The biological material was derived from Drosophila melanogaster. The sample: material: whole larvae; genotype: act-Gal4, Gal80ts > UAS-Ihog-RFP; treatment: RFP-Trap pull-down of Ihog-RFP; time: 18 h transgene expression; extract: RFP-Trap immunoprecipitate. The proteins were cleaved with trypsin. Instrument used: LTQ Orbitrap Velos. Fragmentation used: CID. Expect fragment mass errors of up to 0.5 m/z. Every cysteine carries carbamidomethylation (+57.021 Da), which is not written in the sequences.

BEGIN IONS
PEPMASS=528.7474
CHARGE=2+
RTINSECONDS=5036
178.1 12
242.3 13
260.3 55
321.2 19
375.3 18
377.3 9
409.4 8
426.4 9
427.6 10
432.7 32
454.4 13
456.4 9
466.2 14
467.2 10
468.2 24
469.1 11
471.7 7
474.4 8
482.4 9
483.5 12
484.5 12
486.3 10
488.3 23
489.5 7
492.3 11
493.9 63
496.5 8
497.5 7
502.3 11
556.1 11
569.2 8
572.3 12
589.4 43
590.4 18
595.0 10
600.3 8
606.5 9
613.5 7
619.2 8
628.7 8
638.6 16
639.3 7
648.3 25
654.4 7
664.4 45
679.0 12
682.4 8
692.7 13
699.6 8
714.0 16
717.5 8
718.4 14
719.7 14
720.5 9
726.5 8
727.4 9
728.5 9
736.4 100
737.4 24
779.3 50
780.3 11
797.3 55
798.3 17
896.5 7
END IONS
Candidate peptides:
  CCFTIDIK, 99%
Mods: only the fixed ones
Elemental formula: C45H73N11O14S2
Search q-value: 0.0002
Precursor neutral mass: 1055.480 Da
Annotated peaks:
260.3: y2
375.3: y3
488.3: y4
589.4: y5
736.4: y6
896.5: y7
321.2: b2
468.2: b3
569.2: b4
682.4: b5
797.3: b6
242.3: y2-H2O
718.4: y6-H2O
779.3: b6-H2O
654.4: a5
590.4: y5 isotope
737.4: y6 isotope
780.3: b6-H2O isotope
798.3: b6 isotope